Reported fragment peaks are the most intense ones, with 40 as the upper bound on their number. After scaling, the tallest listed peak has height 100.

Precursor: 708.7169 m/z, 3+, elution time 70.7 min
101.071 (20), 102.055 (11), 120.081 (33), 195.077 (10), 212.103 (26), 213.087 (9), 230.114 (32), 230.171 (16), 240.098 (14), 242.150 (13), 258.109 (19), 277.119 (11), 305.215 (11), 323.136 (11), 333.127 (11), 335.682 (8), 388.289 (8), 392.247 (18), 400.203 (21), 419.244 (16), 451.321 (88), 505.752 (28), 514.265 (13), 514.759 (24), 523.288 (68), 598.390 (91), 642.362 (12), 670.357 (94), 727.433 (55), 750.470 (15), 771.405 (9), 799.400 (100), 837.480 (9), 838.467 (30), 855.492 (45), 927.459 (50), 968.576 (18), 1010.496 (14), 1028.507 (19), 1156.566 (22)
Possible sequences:
#1 (tmtpro)-SMFEQTQIQEFK(tmtpro), 0.99
Mods: a TMTpro tag on the N-terminus and a TMTpro tag on K12; Calculated monoisotopic mass: 2123.1218 Da; Precursor mass error: +3.3 ppm; Bond coverage: 11 of 11; Cleavage: one end was not made by the enzyme; Residues the ladder does not order: none
Peak assignments:
101.071 → immonium Q
102.055 → immonium E
120.081 → immonium F
212.103 → internal QT-H2O
230.114 → internal QT
240.098 → internal EQ-H2O
242.150 → internal QI
258.109 → internal EQ
277.119 → internal FE
305.215 → tag ion
392.247 → b1
419.244 → y4-H2O++
451.321 → y1
523.288 → b2
598.390 → y2
642.362 → a3
670.357 → b3
727.433 → y3
771.405 → a4
799.400 → b4
837.480 → y4-H2O
838.467 → y4-NH3
855.492 → y4
927.459 → b5
968.576 → y5
1010.496 → b6-H2O
1028.507 → b6
1156.566 → b7

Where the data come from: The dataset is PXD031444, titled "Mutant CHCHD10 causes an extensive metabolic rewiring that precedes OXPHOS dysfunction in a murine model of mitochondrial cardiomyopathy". The sample comes from Mus musculus. Sample conditions: material: heart. Protease used: trypsin. Run on Orbitrap Fusion Lumos, fragmented with HCD.